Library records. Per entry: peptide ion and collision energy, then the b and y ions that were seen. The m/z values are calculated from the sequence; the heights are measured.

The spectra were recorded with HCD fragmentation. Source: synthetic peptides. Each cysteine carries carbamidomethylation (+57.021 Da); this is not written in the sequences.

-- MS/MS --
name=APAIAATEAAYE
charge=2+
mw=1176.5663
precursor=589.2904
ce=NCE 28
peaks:
148.060; 83 (y1) / 169.097; 30 (b2) / 240.134; 3 (b3) / 311.124; 100 (y2) / 353.218; 11 (b4) / 382.161; 5 (y3) /
424.255; 14 (b5) / 453.198; 2 (y4) / 495.293; 9 (b6) / 596.340; 4 (b7) / 725.383; 27 (b8) / 796.420; 47 (b9) /
867.457; 55 (b10) / 1030.520; 7 (b11)

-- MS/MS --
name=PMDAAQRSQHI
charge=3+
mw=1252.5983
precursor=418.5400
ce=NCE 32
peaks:
132.102; 32 (y1) / 229.101; 25 (b2) / 269.161; 100 (y2) / 344.127; 38 (b3) / 415.165; 18 (b4) / 420.228; 15 (y7 2+) /
455.746; 65 (y8 2+) / 484.251; 9 (y4) / 486.202; 7 (b5) / 493.230; 11 (b9 2+) / 513.260; 100 (y9 2+) / 561.759; 9 (b10 2+) /
578.780; 94 (y10 2+) / 640.353; 20 (y5) / 768.411; 42 (y6) / 839.448; 43 (y7) / 857.393; 6 (b8) / 910.485; 42 (y8) /
985.452; 29 (b9) / 1025.512; 57 (y9)

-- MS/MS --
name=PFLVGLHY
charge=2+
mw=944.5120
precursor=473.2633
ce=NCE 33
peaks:
182.081; 10 (y1) / 245.128; 64 (b2) / 319.140; 100 (y2) / 358.213; 20 (b3) / 382.726; 4 (b7 2+) / 432.224; 7 (y3) /
457.281; 3 (b4) / 489.246; 28 (y4) / 514.302; 8 (b5) / 588.314; 33 (y5) / 627.386; 6 (b6) / 701.398; 49 (y6) /
764.445; 1 (b7) / 848.466; 35 (y7)

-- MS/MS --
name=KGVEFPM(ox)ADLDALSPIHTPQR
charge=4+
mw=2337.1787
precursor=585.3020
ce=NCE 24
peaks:
175.119; 1 (y1) / 285.192; 2 (b3) / 319.672; 3 (y5 2+) / 329.682; 20 (b6 2+) / 400.230; 6 (y3) / 403.199; 27 (b7 2+) /
414.235; 9 (b4) / 424.741; 15 (y7 2+) / 438.718; 6 (b8 2+) / 449.917; 3 (y12 3+) / 468.257; 25 (y8 2+) / 496.231; 22 (b9 2+) /
501.278; 6 (y4) / 524.799; 23 (y9 2+) / 552.773; 4 (b10 2+) / 560.317; 46 (y10 2+) / 561.303; 50 (b5) / 593.302; 23 (y16 3+) /
610.287; 6 (b11 2+) / 617.831; 100 (y11 2+) / 638.337; 6 (y5) / 642.324; 3 (y17 3+) / 645.805; 4 (b12 2+) / 658.356; 3 (b6) /
674.373; 37 (y12 2+) / 731.886; 25 (y13 2+) / 767.405; 28 (y14 2+) / 805.391; 14 (b7) / 840.922; 3 (y15 2+) / 848.474; 12 (y7) /
876.428; 6 (b8) / 889.449; 2 (y16 2+) / 935.506; 6 (y8) / 991.455; 28 (b9) / 1104.539; 1 (b10)

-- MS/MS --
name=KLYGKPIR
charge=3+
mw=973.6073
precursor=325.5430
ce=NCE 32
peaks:
175.119; 37 (y1) / 193.132; 26 (y3 2+) / 242.186; 2 (b2) / 257.179; 1 (y4 2+) / 285.690; 4 (y5 2+) / 288.203; 34 (y2) /
367.221; 9 (y6 2+) / 385.256; 100 (y3) / 423.763; 3 (y7 2+) / 462.271; 2 (b4) / 513.351; 6 (y4) / 570.372; 43 (y5) /
733.436; 15 (y6)

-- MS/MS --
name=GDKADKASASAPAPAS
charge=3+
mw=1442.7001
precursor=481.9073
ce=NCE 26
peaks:
106.050; 9 (y1) / 177.087; 1 (y2) / 274.140; 21 (y3) / 487.215; 2 (b5) / 501.746; 12 (b11 2+) / 550.273; 12 (b12 2+) /
572.286; 6 (y13 2+) / 585.791; 100 (b13 2+) / 634.318; 3 (b14 2+) / 669.836; 7 (b15 2+) / 1002.485; 3 (b11)

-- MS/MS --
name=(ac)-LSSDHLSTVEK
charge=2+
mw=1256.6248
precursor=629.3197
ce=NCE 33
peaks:
147.113; 90 (y1) / 243.134; 25 (b2) / 276.155; 48 (y2) / 375.224; 15 (y3) / 407.227; 42 (y7 2+) / 464.740; 12 (y8 2+) /
476.271; 11 (y4) / 508.256; 33 (y9 2+) / 551.772; 100 (y10 2+) / 563.304; 57 (y5) / 582.252; 56 (b5) / 676.388; 46 (y6) /
695.336; 37 (b6) / 782.368; 27 (b7) / 813.446; 34 (y7) / 883.416; 17 (b8) / 928.473; 26 (y8) / 1015.505; 19 (y9) /
1102.537; 35 (y10) / 1111.527; 20 (b10)